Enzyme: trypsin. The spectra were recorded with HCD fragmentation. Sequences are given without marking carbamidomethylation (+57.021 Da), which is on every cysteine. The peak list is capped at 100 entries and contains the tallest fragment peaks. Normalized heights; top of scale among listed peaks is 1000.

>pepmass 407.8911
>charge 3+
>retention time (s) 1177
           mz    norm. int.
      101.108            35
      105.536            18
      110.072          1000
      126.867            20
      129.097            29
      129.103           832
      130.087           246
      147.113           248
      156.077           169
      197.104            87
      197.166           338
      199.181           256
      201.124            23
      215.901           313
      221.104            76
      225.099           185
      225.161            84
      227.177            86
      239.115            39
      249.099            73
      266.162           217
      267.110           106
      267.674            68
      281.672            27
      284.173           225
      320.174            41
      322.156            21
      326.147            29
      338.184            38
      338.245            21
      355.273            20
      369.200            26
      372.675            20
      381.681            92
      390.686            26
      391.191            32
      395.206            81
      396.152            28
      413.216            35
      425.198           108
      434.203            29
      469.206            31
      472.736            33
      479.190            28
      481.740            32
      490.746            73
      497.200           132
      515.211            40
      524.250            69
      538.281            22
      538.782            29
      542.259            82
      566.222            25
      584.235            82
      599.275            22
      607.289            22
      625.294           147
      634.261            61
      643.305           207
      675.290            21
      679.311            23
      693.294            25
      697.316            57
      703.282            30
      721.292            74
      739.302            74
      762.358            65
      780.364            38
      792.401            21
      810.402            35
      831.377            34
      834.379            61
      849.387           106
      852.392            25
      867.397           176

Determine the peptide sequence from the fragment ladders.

Precursor m/z 407.8911, charge 3+, neutral mass 1220.651 Da.

y series from the C-terminal end, starting value H2O + H+ (19.018):
y1 147.113: +128.095 = K
y2 284.173: +137.060 = H
y3 413.216: +129.043 = E
y4 542.259: +129.043 = E
y5 643.305: +101.046 = T
y6 780.364: +137.059 = H
y7 867.397: +87.033 = S
From the final y ion to the full peptide (MH+): 354.26 = a stretch that the mass alone does not identify

Sequence with mass gaps: <gap 354.26>SHTEEHK.

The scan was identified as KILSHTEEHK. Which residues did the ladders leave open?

354.26 = KIL (calculated 354.263)
Calculated mass 1220.651 Da; observed 1220.651 Da.

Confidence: secure
Peaks accounted for: {"110.072": "imm H", "129.103": "y1-H2O", "199.181": "internal-IL-CO", "147.113": "y1", "130.087": "y1-NH3", "284.173": "y2", "266.162": "y2-H2O", "643.305": "y5", "225.099": "internal-SH", "867.397": "y7", "625.294": "y5-H2O", "497.200": "internal-HTEE", "425.198": "y7-H2O++", "849.387": "y7-H2O", "267.110": "internal-EH", "381.681": "y6-H2O++", "197.104": "internal-SH-CO", "227.177": "internal-IL", "225.161": "b2-NH3", "542.259": "y4", "395.206": "y3-H2O", "221.104": "internal-HT-H2O", "249.099": "internal-EH-H2O", "490.746": "y8++", "524.250": "y4-H2O", "762.358": "y6-H2O", "320.174": "internal-LSH-H2O", "239.115": "internal-HT", "338.184": "internal-LSH", "780.364": "y6", "413.216": "y3", "101.108": "a1", "481.740": "y8-H2O++", "538.782": "y9-NH3++", "326.147": "internal-SHT", "434.203": "y7++", "396.152": "internal-EEH", "281.672": "b5-NH3++", "390.686": "y6++", "201.124": "internal-LS", "538.281": "b9++", "338.245": "b3-NH3", "322.156": "y5++", "355.273": "b3"}